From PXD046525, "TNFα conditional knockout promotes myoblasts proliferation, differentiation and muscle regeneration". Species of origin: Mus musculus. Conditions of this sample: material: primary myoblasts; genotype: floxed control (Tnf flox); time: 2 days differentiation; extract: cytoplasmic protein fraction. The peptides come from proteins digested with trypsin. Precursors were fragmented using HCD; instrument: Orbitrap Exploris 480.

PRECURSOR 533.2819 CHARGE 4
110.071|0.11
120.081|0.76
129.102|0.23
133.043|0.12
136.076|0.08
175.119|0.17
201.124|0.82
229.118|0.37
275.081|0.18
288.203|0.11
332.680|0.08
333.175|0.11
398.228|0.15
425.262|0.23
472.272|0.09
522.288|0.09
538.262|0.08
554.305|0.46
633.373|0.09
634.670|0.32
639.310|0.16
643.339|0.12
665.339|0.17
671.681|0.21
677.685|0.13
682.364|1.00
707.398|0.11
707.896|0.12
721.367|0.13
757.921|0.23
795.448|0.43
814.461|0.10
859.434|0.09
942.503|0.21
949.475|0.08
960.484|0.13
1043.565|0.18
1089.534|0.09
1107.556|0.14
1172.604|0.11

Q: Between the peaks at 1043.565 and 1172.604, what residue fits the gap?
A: Gap of 129.039 observed, consistent with residue mass 129.043 for glutamate (E).

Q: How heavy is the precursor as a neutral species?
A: Mass (neutral) 2129.098 Da, computed as (m/z − 1.00728) × 4.

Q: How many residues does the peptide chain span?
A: The peptide is 18 residues long.

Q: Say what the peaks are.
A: y1 = 175.119, y2 = 288.203, y3 = 425.262, y4 = 554.305, y5 = 682.364, y6 = 795.448, y6²⁺ = 398.228, y8 = 1043.565, y8²⁺ = 522.288, y9 = 1172.604, y11²⁺ = 707.398, y12²⁺ = 757.921, y13²⁺ = 814.461, y16³⁺ = 634.670, y17³⁺ = 677.685, b2 = 229.118, y5-NH3 = 665.339, y5-H2O²⁺ = 332.680, y5-NH3²⁺ = 333.175, a2 = 201.124, internal GGC[Carbamidomethyl] = 275.081, immonium H = 110.071, immonium F = 120.081, immonium C(cam) = 133.043, y11²⁺+i = 707.896

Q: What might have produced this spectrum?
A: VEGGC[Carbamidomethyl]ITKLETFIQEHLR (0.99)

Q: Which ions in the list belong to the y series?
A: y1, y2, y3, y4, y5, y6, y8, y9, y11, y12, y13, y16 and y17.